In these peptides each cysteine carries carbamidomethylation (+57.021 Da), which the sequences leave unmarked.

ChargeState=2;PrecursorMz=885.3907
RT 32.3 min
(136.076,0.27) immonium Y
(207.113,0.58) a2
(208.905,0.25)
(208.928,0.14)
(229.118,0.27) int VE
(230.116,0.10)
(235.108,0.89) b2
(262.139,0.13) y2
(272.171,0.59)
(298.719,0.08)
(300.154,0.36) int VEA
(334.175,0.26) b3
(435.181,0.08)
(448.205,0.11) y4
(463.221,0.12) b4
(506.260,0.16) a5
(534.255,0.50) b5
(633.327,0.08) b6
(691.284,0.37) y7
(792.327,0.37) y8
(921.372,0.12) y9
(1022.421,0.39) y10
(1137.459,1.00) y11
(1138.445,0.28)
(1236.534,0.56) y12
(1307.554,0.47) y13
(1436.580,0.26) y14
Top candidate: AYVEAVDTETGGEADDK (0.99)
Precursor error: +1.7 ppm
Protein: DNA topoisomerase 1 (topA, A0A9R0P769)
Residues: 468-484
Species: Amycolatopsis mediterranei
Neutral mass: 1768.767 Da

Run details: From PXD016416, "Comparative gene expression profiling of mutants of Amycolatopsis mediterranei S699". Organism(s): Amycolatopsis mediterranei S699. Sample details: material: cells. The proteins underwent trypsin digestion. Instrument: Q Exactive.